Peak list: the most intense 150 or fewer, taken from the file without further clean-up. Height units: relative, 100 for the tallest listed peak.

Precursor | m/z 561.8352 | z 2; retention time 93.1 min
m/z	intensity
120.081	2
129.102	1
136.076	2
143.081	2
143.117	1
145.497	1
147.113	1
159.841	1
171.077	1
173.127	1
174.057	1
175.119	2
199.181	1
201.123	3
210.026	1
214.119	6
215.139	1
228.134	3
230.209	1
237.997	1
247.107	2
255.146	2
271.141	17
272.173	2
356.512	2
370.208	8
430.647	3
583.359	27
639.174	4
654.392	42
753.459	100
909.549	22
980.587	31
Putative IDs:
* (carb)-VAGVVAPTLPR	very likely, 85%
PTMs: carbamylation on the N-terminus | Chemical formula: C50H87N15O14 | Theoretical neutral mass: 1121.6557 Da | Mass error: +0.1 ppm | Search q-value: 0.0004 | Source protein: ATP-dependent DNA helicase Q1 (RECQL, P46063) | Residues: 529-539 | Species: Homo sapiens
Peak annotations:
b1	143.081
y1	175.119
b2	214.119
int. TL	215.139
int. AGV	228.134
y2-NH3	255.146
b3	271.141
y2	272.173
b4	370.208
y5	583.359
y6	654.392
y7	753.459
y9	909.549
y10	980.587

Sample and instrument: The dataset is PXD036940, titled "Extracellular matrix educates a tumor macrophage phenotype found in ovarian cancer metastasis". Sample: Homo sapiens. Experimental condition: clinical group: ovarian cancer metastasis; extract: ECM enrichment, urea solubilization, trypsin digest. Digest: trypsin. Analysis was carried out on Q Exactive.